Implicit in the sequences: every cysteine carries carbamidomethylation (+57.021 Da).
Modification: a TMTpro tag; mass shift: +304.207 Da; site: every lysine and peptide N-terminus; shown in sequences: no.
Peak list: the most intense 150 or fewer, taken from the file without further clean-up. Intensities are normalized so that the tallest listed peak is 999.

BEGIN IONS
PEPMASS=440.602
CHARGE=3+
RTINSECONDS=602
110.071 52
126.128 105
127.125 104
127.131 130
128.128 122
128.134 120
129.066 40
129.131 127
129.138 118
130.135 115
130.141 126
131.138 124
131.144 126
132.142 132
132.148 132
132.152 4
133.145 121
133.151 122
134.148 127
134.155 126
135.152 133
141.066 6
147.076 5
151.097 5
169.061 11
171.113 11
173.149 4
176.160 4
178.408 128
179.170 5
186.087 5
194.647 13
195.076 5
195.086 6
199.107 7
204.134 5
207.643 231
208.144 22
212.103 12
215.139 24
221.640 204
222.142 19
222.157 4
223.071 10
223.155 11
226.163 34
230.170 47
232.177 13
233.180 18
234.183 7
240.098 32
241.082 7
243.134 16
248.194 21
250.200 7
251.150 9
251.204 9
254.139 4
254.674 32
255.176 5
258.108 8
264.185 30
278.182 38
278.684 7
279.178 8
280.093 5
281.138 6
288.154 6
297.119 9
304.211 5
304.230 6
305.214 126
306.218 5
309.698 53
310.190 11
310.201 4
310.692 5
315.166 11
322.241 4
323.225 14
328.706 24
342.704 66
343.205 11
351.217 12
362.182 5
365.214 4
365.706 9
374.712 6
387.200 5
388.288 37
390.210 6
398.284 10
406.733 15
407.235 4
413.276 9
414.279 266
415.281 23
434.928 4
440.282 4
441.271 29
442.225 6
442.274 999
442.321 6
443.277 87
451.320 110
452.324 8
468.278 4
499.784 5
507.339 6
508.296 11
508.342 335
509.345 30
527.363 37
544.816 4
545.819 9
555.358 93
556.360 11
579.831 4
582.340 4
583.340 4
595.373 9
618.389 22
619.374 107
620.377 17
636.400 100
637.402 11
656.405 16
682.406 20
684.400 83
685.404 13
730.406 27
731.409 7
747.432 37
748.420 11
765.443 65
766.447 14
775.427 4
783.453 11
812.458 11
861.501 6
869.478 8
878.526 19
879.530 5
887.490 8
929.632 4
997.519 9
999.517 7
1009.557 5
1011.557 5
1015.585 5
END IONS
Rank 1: NPPAQGK, probability 80%
Observed mass: 1318.784 Da
Explained peaks: 508.342 is y2+, 135.152 is reporter ion, 132.148 is reporter ion, 132.142 is reporter ion, 127.131 is reporter ion, 129.131 is reporter ion, 134.148 is reporter ion, 130.141 is reporter ion, 134.155 is reporter ion, 305.214 is intact tag, 131.144 is reporter ion, 131.138 is reporter ion, 128.128 is reporter ion, 133.151 is reporter ion, 133.145 is reporter ion, 128.134 is reporter ion, 129.138 is reporter ion, 130.135 is reporter ion, 451.320 is y1+, 619.374 is y3-NH3+, 126.128 is reporter ion, 127.125 is reporter ion, 636.400 is y3+, 684.400 is b4+, 226.163 is y1++, 254.674 is y2++, 509.345 is y2+ iso1, 618.389 is y3-H2O+, 620.377 is y3-NH3+ iso1, 656.405 is a4+, 685.404 is b4+ iso1, 310.190 is y3-NH3++, 637.402 is y3+ iso1, 812.458 is b5+, 452.324 is y1+ iso1, 869.478 is b6+, 306.218 is intact tag iso1, 255.176 is y2++ iso1, 310.692 is y3-NH3++ iso1, 132.152 is reporter ion, 434.928 is precursor-NH3+++

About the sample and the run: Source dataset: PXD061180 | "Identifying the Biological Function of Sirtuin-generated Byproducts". The specimen is from Homo sapiens. Conditions of this sample: strain: HCT116; material: cell lysate; extract: soluble fraction after 48-58 °C heat gradient; multiplexed treatments: water control, O-acetyl-ADP-ribose, ADP-ribose, nicotinamide, NAD, AMP (1 mM each). Proteolysis was carried out with trypsin. Acquisition: HCD on Orbitrap Fusion Lumos.